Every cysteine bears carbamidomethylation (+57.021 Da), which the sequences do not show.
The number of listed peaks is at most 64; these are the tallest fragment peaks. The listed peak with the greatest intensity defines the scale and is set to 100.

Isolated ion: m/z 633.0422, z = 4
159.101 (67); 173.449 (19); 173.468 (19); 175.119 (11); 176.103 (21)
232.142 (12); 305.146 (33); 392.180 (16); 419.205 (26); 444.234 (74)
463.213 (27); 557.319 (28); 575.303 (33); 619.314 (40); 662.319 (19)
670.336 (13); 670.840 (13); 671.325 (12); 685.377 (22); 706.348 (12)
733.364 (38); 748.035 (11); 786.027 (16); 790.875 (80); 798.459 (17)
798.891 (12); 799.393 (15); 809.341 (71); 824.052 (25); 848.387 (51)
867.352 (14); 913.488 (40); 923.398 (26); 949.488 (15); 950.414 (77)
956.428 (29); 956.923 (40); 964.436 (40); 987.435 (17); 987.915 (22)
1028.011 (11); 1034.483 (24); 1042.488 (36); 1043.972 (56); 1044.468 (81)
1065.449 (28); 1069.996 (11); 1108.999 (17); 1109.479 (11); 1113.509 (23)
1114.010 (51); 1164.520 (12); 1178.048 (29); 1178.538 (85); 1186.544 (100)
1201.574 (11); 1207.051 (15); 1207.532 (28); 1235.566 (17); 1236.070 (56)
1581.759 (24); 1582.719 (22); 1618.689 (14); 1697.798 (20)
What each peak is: {"y(1) +R": 175.119, "z(1) +R": 159.101, "z(4) +EGV": 444.234, "z(5) +I": 557.319, "z(6) +Q": 685.377, "z(7) +I": 798.459, "z(8) +D": 913.488, "z(12)++": 662.319, "z(14)++ +AA": 733.364, "z(15)++ +D": 790.875, "z(16)++ +D": 848.387, "z(18)++ +SE": 956.428, "z(19)++ +R": 1034.483, "z(20)++ +A": 1069.996, "z(21)++ +S": 1113.509, "z(22)++ +E": 1178.048, "c(2) +TG": 176.103, "c(3) +E": 305.146, "c(4) +S": 392.180, "c(5) +A": 463.213, "c(6) +R": 619.314, "c(7) +S": 706.348, "c(9) +ED": 950.414, "c(10) +D": 1065.449, "c(12) +AA": 1207.532, "c(16)++": 809.341, "c(18)++ +DI": 923.398, "c(19)++ +Q": 987.435, "c(20)++ +I": 1043.972, "c(23)++ +EGV": 1186.544, "z(15)+H": 1581.759, "z(18)++ 13C": 956.923, "c(20)++ 13C": 1044.468, "z(21)++ 13C": 1114.010}
Candidate peptides:
  TGESARSEDDAASGEHDIQIEGVR (confident)
Modifications: none
Mass error: +0.9 ppm
Matched intensity: 67%
Bonds covered: 16 of 23
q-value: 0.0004
From protein: Synaptic vesicle 2-related protein (Svop, Q8BFT9)
Residues: 19-42

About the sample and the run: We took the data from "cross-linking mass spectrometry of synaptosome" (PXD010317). Organism(s): Mus musculus. Sample conditions: run type: fraction series; strain: C57BL/6; material: cerebellum; extract: synaptosome fraction; treatment: DSSO cross-linking; fraction: SCX fraction 17. The digest was prepared with trypsin. Recorded with ETD fragmentation (instrument: LTQ Orbitrap Elite).